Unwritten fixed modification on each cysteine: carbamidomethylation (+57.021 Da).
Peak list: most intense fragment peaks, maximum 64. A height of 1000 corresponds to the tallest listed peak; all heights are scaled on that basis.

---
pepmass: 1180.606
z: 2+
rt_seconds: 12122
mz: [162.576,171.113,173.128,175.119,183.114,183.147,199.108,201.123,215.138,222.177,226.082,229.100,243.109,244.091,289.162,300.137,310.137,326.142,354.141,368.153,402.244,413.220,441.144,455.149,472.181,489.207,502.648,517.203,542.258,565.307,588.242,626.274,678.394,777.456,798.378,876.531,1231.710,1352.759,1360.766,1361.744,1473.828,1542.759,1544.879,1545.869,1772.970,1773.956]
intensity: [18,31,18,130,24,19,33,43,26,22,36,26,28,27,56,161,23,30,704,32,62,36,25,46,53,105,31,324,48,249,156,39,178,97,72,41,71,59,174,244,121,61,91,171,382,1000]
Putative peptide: [Gln->pyro-Glu]-QNQYAPMAIEQQVVVIYAGVR - 0.99
Mods: cyclisation to pyroglutamate on the N-terminus | Chemical formula: C106H166N28O31S | Theoretical neutral mass: 2359.1995 Da | Intensity explained: 59% | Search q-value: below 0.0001 | Protein: ATP synthase subunit alpha (G4VLJ0) | Taxon: Schistosoma mansoni | Measured neutral mass: 2359.197 Da
Peak labels:
- 175.12: y1
- 226.08: b2
- 229.10: int(PM)
- 243.11: int(NQ)
- 300.14: int(APM)
- 326.14: a3
- 354.14: b3
- 402.24: y4
- 413.22: int(PMAI)
- 489.21: a4
- 517.20: b4
- 565.31: y5
- 588.24: b5
- 678.39: y6
- 777.46: y7
- 876.53: y8
- 1231.71: y11
- 1360.77: y12
- 1473.83: y13
- 1544.88: y14
- 1772.97: y16

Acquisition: The sample under study is from Schistosoma mansoni. Adult worms perfused from mice at 45 days, fixed in RNAlater, microdissected; sonicated, RapiGest denaturation, reduction/alkylation, trypsin digestion; nano-LC-MS/MS DDA on Q Exactive HF, Orbitrap Fusion (CID/HCD) or Q Exactive (geLC). Conditions of this sample: material: male posterior third (back end); time: adult, 45 days after mouse infection; sex: male. The digestion used trypsin.